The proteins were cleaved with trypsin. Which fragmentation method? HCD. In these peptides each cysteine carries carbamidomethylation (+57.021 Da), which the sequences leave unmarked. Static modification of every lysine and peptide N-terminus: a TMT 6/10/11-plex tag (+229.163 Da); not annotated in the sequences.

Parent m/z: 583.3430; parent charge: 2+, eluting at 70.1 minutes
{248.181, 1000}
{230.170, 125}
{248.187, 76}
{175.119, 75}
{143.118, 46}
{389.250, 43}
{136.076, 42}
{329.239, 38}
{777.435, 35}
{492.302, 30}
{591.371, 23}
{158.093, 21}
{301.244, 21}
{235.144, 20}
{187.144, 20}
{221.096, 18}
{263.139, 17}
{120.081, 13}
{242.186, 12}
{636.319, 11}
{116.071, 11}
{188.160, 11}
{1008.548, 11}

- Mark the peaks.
  230.170	whole tag
175.119	y1
389.250	y3
136.076	Imm-Y
329.239	b1
777.435	b5
492.302	b2
591.371	b3
158.093	y1-NH3
301.244	a1

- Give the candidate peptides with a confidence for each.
  VYVADTLR
Conf.: 0.99

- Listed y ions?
  y1 and y3.